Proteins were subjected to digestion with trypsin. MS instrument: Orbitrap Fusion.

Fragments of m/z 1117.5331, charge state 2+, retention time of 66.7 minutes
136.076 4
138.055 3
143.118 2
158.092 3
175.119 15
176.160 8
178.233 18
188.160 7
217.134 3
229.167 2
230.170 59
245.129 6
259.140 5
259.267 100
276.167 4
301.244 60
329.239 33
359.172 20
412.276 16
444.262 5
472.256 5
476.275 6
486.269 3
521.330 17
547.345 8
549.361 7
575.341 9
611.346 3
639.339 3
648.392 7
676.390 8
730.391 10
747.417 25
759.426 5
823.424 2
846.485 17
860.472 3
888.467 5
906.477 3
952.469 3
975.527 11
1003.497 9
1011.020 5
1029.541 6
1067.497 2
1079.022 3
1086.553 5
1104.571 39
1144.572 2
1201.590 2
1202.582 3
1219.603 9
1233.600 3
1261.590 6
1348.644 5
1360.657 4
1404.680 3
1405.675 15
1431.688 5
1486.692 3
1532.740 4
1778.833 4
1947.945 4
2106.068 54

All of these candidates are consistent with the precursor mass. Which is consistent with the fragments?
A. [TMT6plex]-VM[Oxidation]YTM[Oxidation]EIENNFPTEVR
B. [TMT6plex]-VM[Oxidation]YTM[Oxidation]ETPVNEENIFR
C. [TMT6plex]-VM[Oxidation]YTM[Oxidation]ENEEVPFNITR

Answer: C
Match counts for b and y ions: 5 for A, 4 for B and 9 for C.

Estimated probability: 0.99
Annotation: {"immonium Y": 136.076, "y1-NH3": 158.092, "y1": 175.119, "tag ion": 230.170, "y2-NH3": 259.140, "y2": 276.167, "a1": 301.244, "b1": 329.239, "internal-PFN": 359.172, "b2-CH4SO": 412.276, "internal-PFNI": 472.256, "b2": 476.275, "y4-NH3": 486.269, "b3-CH4SO": 575.341, "a3": 611.346, "b3": 639.339, "b4-CH4SO": 676.390, "y6-NH3": 730.391, "y6": 747.417, "b5-CH4SO": 823.424, "y7": 846.485, "b6-CH4SO": 952.469, "y8": 975.527, "y9-H2O": 1086.553, "y9": 1104.571, "y10-NH3": 1201.590}